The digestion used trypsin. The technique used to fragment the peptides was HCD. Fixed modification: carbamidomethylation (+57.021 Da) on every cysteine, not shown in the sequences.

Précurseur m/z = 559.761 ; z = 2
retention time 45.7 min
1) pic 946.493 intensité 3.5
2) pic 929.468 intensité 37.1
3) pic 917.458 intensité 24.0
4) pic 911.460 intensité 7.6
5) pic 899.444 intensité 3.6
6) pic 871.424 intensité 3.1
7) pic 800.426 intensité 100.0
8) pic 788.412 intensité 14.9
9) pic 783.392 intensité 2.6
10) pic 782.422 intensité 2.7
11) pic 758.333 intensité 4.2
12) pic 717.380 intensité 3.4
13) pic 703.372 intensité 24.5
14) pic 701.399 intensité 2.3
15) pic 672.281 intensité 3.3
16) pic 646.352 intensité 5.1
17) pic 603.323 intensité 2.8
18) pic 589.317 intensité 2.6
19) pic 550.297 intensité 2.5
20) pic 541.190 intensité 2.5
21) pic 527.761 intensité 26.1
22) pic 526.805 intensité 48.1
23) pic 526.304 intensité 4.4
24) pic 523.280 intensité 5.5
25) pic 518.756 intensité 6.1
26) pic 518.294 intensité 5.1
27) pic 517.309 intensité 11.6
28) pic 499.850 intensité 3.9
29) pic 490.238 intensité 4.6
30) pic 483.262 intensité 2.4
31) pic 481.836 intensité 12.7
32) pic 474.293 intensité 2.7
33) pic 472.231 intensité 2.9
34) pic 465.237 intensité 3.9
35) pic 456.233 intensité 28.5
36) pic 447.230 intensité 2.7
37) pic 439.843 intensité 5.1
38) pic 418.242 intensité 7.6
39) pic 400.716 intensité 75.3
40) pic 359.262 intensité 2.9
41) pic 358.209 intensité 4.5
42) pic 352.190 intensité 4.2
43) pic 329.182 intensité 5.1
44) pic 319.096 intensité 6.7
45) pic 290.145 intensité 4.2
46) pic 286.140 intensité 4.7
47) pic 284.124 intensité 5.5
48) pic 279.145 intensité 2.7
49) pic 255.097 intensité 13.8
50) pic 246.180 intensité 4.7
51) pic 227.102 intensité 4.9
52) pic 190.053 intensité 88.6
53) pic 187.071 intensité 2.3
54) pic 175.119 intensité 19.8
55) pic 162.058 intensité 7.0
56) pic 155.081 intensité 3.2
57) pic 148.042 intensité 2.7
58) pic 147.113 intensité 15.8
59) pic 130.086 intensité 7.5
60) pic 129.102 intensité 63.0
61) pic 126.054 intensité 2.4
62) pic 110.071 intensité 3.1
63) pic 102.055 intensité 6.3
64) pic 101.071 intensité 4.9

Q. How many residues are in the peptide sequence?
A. Number of residues: 9.

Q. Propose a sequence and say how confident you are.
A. (+42.01)-M(+15.99)EPGEVKDR
Confidence: 0.99
Alternatives: none

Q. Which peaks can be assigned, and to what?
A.
mz,ion
102.055,immonium E
155.081,internal PG
162.058,a1
175.119,y1
187.071,internal GE
190.053,b1
227.102,internal EP
255.097,b2-CH4SO
284.124,internal EPG
286.140,internal GEV
290.145,y2
319.096,b2
352.190,y6 2+
400.716,y7 2+
418.242,y3
456.233,y8-H2O 2+
465.237,y8 2+
517.309,y4
527.761,p-CH4SO 2+
646.352,y5
703.372,y6
782.422,y7-H2O
783.392,y7-NH3
800.426,y7
911.460,y8-H2O
929.468,y8

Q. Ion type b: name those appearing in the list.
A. b1 and b2.

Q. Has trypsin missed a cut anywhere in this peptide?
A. 1 found, after K7.

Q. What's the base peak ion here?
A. The signal at m/z 800.426 corresponds to y7, namely the last 7 residues (PGEVKDR), charge 1+.

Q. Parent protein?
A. Pleckstrin homology domain-containing family M member 2 (PLEKHM2, Q8IWE5), residues 1 to 9.